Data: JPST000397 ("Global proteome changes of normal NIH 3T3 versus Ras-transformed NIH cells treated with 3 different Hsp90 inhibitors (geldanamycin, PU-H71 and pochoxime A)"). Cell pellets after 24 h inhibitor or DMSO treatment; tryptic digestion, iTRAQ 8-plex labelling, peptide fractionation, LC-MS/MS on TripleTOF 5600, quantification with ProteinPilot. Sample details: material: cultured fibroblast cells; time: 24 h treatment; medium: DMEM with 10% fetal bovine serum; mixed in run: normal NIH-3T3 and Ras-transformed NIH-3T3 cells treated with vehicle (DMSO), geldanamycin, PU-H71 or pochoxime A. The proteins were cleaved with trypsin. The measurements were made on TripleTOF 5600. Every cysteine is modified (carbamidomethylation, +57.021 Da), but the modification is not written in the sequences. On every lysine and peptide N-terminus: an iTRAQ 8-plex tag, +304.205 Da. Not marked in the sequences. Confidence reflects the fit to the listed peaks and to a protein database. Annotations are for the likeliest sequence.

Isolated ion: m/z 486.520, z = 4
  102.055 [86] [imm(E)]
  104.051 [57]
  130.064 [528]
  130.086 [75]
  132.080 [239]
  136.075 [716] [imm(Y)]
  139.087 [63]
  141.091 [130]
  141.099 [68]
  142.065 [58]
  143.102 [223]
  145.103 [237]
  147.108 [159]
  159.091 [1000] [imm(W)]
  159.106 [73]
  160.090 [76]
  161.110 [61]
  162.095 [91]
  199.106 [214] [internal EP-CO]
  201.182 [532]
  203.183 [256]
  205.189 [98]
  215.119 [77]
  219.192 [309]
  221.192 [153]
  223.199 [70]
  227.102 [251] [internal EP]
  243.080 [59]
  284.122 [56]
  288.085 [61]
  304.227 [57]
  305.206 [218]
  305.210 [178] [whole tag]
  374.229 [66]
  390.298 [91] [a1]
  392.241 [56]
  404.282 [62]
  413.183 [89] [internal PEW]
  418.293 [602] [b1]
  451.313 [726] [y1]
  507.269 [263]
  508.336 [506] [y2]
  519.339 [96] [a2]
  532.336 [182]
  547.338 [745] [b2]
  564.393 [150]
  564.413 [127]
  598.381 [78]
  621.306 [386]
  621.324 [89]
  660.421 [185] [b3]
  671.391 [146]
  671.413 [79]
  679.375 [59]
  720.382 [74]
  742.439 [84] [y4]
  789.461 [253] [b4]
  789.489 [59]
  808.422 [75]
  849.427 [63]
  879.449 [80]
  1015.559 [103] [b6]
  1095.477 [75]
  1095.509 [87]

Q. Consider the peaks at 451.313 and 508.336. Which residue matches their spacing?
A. The interval measures 57.023 and matches glycine (G), residue mass 57.021.

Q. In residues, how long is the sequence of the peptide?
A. It has 11 residues.

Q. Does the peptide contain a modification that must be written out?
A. Nope.

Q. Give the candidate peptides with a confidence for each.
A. LEIEPEWAYGK (99%)

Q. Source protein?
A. Peptidyl-prolyl cis-trans isomerase FKBP3 (Fkbp3, Q62446), residues 190 to 200.

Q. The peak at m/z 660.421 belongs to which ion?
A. m/z 660.421 = b3; the first 3 residues (LEI), charge 1+.